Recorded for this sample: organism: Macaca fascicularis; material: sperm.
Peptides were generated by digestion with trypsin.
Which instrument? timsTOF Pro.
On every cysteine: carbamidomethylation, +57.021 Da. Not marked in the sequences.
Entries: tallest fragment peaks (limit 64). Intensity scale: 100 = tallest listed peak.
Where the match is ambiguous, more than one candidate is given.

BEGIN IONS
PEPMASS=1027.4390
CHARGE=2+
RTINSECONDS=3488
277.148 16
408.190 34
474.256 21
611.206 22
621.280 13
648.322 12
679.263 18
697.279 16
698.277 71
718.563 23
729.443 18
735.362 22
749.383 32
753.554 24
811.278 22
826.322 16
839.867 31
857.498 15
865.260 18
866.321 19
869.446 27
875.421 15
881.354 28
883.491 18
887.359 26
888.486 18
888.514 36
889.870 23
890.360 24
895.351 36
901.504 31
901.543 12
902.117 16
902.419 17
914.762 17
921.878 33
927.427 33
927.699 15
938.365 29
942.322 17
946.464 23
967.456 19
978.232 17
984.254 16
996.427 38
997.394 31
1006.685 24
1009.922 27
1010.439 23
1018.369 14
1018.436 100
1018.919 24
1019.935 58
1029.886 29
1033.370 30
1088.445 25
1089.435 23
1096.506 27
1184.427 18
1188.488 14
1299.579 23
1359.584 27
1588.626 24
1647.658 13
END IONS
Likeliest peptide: YLMSSDFNEMSTCIIDK
Conf.: strong, 90%
Mods: only the fixed ones
Molecular formula: C87H136N20O31S3
Precursor mass error: -10.1 ppm
Share of listed intensity explained: 17%
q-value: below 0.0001
Order not shown by the fragments: Y1-M3, S4-D6, F7-N8, M10-S11, T12-K17
Interpreted peaks: 408.190 (b3), 679.263 (b6-H2O), 697.279 (b6), 749.383 (y6), 967.456 (y8), 1018.436 (precursor-H2O^2), 1018.919 (precursor-NH3^2), 1096.506 (y9)